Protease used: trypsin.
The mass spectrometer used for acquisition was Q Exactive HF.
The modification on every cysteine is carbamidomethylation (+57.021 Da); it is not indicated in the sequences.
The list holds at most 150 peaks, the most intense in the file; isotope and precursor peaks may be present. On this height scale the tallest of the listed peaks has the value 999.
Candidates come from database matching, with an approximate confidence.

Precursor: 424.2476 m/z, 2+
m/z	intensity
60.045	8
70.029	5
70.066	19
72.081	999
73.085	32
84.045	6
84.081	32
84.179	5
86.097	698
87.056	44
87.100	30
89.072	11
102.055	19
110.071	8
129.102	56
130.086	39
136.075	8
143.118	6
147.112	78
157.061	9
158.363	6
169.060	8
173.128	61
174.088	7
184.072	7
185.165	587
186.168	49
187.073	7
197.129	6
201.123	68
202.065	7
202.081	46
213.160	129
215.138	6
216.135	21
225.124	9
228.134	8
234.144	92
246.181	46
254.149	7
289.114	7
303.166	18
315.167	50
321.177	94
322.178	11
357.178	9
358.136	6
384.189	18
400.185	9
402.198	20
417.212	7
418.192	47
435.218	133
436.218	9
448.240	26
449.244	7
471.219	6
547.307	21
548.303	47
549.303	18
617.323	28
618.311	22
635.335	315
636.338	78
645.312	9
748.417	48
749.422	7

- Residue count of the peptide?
  Number of residues: 8.

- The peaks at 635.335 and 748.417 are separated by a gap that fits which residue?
  The step is 113.082; leucine or isoleucine (L/I) has residue mass 113.084 and matches it.

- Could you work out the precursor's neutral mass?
  That works out to 846.481 Da: (m/z − 1.00728) × 2.

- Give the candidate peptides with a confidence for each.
  VLSLNSSK
Conf.: 0.99

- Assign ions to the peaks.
  60.045 imm(S), 72.081 imm(V), 73.085 imm(V) iso1, 84.081 imm(K-17), 86.097 imm(L/I), 87.056 imm(N), 87.100 imm(L/I) iso1, 129.102 y1-18, 130.086 y1-17, 147.112 y1, 173.128 int(LS-28), 174.088 int(NS-28), 184.072 int(NS-18), 185.165 a2, 186.168 a2 iso1, 201.123 int(LS), 202.081 int(NS), 213.160 b2, 216.135 y2-18, 228.134 int(LN), 234.144 y2, 289.114 int(NSS), 303.166 y3-18, 315.167 int(SLN), 321.177 y3, 322.178 y3 iso1, 402.198 int(SLNS), 417.212 y4-18, 418.192 y4-17, 435.218 y4, 436.218 y4 iso1, 548.303 y5, 549.303 y5 iso1, 617.323 y6-18, 618.311 y6-17, 635.335 y6, 636.338 y6 iso1, 748.417 y7, 749.422 y7 iso1

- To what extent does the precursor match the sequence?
  Computed m/z 424.2478, giving -0.5 ppm error.

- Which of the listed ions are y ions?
  y1, y2, y3, y4, y5, y6 and y7.

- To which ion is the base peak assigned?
  The annotation at m/z 72.081 is imm(V), which stands for the immonium ion of valine.